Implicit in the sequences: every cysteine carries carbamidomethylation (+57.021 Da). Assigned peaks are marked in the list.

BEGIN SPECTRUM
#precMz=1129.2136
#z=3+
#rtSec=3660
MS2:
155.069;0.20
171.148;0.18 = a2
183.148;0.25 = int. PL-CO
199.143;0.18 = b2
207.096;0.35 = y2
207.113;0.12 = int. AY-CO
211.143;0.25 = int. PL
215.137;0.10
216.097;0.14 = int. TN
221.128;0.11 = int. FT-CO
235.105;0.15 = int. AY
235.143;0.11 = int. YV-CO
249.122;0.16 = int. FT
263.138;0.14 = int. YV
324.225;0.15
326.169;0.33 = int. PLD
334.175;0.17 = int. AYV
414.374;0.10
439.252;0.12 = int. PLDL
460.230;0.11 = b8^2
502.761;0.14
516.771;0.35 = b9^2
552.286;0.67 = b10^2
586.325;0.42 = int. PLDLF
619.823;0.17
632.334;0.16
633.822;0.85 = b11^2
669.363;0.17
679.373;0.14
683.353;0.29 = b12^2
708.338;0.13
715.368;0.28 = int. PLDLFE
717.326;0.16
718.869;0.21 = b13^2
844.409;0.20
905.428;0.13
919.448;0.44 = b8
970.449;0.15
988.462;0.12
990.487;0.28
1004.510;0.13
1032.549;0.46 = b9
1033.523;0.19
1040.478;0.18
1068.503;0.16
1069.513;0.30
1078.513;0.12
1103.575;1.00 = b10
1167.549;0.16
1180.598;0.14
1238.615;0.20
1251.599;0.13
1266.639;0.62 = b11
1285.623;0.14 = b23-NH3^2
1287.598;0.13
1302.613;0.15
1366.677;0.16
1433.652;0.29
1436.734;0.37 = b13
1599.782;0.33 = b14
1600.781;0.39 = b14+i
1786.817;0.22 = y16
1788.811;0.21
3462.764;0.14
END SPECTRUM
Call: VVGEKDQYIAYVAYPLDLFEEGSVTNMFTS [fairly high]
Calculated monoisotopic mass: 3384.6112 Da
Intensity explained: 65%
Cleavages seen: 9 of 29
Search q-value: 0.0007
Stretches of unproven order: G3-Y8, P15-F28, T29-S30

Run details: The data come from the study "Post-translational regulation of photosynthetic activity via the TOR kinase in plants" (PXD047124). The sample was obtained from Nicotiana benthamiana. Conditions of this sample: material: leaf; treatment: AZD-8055 (TOR inhibitor); dose: 10 µM. Digestion protease: trypsin. The spectra come from Q Exactive, and fragmentation was by HCD.